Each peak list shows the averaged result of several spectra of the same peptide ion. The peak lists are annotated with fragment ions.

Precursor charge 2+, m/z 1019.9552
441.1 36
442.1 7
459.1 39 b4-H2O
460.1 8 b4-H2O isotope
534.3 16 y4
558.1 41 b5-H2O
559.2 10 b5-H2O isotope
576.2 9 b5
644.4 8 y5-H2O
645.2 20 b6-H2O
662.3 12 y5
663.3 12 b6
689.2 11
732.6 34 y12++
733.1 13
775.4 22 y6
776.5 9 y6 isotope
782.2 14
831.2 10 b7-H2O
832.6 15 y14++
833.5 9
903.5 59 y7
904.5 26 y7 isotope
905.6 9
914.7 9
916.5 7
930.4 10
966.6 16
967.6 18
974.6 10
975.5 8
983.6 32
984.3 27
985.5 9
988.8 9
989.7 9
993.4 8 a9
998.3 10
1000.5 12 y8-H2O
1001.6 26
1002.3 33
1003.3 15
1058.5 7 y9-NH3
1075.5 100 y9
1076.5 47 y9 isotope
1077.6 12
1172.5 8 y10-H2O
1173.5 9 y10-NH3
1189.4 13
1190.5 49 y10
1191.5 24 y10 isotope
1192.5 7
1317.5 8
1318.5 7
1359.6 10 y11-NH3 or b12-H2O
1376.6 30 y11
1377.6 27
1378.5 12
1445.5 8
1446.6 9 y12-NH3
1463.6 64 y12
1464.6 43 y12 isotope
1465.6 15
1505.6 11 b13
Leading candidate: C(pyrocam)MTTVSWDGDKLQC(cam)VQK (confidence 99%)
Calculated monoisotopic mass: 2037.8958 Da
Share of listed intensity explained: 63%
Bonds covered: 9 of 16
Residues the ladder does not order: C1-T3, T4-V5, G9-D10, C14-K17

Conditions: Source organism: Rattus norvegicus. The experiment used CID for fragmentation. Fragments were measured at unit resolution, so match them within 0.5 m/z.